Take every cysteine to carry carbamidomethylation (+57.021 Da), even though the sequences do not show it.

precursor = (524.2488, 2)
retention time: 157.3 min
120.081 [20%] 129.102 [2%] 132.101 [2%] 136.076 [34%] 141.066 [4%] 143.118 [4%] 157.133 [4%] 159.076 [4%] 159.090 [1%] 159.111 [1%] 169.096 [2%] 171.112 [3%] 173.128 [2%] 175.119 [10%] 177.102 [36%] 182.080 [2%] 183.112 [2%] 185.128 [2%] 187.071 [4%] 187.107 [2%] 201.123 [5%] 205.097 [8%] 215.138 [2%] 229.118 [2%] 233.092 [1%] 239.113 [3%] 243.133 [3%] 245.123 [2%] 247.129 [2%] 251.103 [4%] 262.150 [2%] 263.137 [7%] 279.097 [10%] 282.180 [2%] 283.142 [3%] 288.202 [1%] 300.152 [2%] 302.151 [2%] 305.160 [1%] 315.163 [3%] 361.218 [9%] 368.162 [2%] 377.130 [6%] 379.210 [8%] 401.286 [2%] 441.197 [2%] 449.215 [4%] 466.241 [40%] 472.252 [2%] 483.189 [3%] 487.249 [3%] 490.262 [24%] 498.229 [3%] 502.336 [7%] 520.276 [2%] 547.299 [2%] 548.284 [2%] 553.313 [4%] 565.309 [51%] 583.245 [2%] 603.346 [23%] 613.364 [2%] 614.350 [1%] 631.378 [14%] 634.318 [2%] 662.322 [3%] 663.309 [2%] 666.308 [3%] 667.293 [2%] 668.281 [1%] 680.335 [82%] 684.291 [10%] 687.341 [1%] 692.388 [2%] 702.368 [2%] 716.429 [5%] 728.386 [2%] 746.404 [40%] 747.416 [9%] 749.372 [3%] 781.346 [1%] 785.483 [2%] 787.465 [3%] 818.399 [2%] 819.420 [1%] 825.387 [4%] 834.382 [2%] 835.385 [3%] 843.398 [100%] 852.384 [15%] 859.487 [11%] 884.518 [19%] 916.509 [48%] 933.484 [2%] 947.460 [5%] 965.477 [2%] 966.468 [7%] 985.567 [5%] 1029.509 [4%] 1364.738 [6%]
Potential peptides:
1. GFYDVSGFR | confident, 99%
Modified residues: none
Monoisotopic mass: 1046.4821 Da
Cleavages seen: 6 of 8
Measured neutral mass: 1046.483 Da
Residues the ladder does not order: G1-F2, G7-F8
Peaks accounted for:
immonium F 120.08
immonium Y 136.08
int. VS-28 159.11
int. VS-18 169.10
y1 175.12
a2 177.10
int. VS 187.11
b2 205.10
int. YD-28 251.10
int. YD 279.10
y2-17 305.16
b3 368.16
y3 379.21
y4-17 449.22
y4 466.24
b4 483.19
y5-18 547.30
y5-17 548.28
y5 565.31
y6-18 662.32
y6-17 663.31
y6 680.34
y7-18 825.39
y7 843.40

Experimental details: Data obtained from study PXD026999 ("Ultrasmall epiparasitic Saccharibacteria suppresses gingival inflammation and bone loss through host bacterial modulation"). Sample: Schaalia odontolytica. Experimental condition: material: cell wall; medium: brain heart infusion (BHI) broth; time: 24 h growth; extract: mutanolysin-released cell wall proteins. Peptides were produced with trypsin as the protease. Run on Orbitrap Fusion.